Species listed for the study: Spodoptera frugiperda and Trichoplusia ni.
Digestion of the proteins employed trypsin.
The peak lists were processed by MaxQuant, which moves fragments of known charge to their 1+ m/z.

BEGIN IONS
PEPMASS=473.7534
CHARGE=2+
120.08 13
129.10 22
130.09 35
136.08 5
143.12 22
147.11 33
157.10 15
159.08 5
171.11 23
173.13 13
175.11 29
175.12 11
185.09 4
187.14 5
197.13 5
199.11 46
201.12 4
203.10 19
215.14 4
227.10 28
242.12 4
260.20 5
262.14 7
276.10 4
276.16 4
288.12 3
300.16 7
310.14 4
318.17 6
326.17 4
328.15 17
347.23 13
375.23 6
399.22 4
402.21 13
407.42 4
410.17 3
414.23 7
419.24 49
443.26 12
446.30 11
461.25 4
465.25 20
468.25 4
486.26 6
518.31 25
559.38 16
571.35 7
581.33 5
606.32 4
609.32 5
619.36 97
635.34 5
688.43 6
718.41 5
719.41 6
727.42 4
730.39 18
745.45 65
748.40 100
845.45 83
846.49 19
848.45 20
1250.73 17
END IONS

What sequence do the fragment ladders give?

Precursor at m/z 473.7534 and 2+, hence neutral mass 945.492 Da.

y-ion series, C-terminus onward, starting at 19.018 (water plus a proton):
y1 175.12: +156.10 = R
y3 419.24: +244.12 = possibly F + P, or L/I + M (order not shown)
y4 518.31: +99.07 = V
y5 619.36: +101.05 = T
y6 748.40: +129.04 = E
y7 845.45: +97.05 = P
Beyond the last y ion, up to the whole peptide (MH+): 101.05 = T

b ions in order from the N-terminus, measured from a proton (1.007):
b2 199.11: +198.10 = possibly P + T (order not shown)
b3 328.15: +129.04 = E

These steps get as far as TPETV(244.12 Da)R, leaving the gaps open.

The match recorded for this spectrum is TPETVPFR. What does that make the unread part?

244.12: PF, 244.121 by calculation
Peptide mass: 945.492 Da (calculated).

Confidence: very high
What each peak is:
y6 748.40
y5 619.36
y7 845.45
y3 419.24
b2 199.11
int PE 227.10
y4 518.31
a2 171.11
y6-18 730.39
b3 328.15
int TV-28 173.13
F immonium 120.08
y3-17 402.21
y1 175.12
y7-18^2+ 414.23
a3 300.16
int VP 197.13
b3-18 310.14
int TV 201.12